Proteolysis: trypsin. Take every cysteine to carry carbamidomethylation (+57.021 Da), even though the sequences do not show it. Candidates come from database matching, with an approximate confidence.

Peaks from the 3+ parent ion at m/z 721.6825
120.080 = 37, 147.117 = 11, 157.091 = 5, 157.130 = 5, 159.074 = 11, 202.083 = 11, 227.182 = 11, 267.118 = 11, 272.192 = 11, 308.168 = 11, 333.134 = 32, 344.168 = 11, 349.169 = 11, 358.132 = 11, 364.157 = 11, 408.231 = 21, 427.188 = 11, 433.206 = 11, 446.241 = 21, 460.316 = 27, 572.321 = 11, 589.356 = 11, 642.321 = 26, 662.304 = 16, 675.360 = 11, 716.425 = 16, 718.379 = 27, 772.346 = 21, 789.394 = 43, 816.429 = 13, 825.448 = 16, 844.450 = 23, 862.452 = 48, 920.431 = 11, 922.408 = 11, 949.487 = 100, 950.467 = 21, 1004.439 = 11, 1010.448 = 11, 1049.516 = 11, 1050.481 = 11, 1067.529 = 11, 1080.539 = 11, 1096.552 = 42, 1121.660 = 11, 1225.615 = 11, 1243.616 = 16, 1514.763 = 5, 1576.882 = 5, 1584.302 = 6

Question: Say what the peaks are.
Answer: {"147.117": "y1+ +K", "460.316": "y4+ +SLL", "862.452": "y7+ +NCQ", "949.487": "y8+ +S", "1096.552": "y9+ +F", "1243.616": "y10+ +F", "202.083": "b2+ +NS", "333.134": "b3+ +M", "789.394": "b7+", "920.431": "b8+ +M", "1067.529": "b9+ +F", "844.450": "y7-H2O+", "1225.615": "y10-H2O+", "642.321": "b6-H2O+", "772.346": "b7-NH3+", "1049.516": "b9-H2O+", "1050.481": "b9-NH3+", "227.182": "internal LL", "120.080": "F immonium"}

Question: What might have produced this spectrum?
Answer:
1) NSMLTLEMFFSNCQSLLK: 99%

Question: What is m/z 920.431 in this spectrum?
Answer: m/z 920.431 = b8+; the first 8 residues (NSMLTLEM), charge 1+.

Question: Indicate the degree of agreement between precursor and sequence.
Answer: Taking 721.6809 as the calculated m/z, the error equals +2.1 ppm.

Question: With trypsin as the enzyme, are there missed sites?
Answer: None.